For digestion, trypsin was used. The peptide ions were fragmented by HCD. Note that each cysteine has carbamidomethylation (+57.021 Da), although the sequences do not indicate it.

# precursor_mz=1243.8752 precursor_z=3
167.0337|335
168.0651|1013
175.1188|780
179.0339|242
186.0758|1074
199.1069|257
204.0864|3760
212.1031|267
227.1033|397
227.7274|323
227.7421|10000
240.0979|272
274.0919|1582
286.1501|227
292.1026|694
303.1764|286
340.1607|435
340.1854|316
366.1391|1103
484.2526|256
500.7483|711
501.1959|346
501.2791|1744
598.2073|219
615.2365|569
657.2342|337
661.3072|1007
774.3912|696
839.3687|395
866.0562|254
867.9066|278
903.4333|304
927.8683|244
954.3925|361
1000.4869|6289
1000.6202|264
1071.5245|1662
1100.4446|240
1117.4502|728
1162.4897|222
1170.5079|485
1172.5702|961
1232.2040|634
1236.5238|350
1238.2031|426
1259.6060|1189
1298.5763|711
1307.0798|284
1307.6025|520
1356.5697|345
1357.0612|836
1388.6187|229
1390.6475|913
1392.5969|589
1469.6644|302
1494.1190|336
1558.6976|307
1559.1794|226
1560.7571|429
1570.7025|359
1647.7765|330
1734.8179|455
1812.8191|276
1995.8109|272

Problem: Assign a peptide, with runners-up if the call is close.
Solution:
  GAEQDNPNQYSWGENYAASSGLMSTAPELCPTQR: 0.99

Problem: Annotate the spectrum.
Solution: 1000.49: y(8); 501.28: y(4); 1071.52: y(9); 1259.61: y(11); 661.31: y(5); 1172.57: y(10); 1390.65: y(12); 175.12: y(1); 1117.45: b(10); 1298.58: y(24)-17^2; 500.75: y(8)^2; 774.39: y(6); 615.24: b(6); 1734.82: y(16); 340.16: int(PNQ); 1560.76: y(14); 1238.20: precursor-17^3; 227.10: int(PE); 954.39: b(9); 501.20: b(5); 1647.78: y(15); 340.19: int(PEL); 903.43: y(7); 303.18: y(2); 1307.08: y(24)^2; 867.91: y(16)^2; 240.10: b(3)-18; 1995.81: b(18); 212.10: int(NP); 199.11: int(PT); 484.25: y(4)-17; 1388.62: y(25)^2; 286.15: y(2)-17; 598.21: b(6)-17

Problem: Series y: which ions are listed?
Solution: y1, y2, y4, y5, y6, y7, y8, y9, y10, y11, y12, y14, y15, y16, y24 and y25.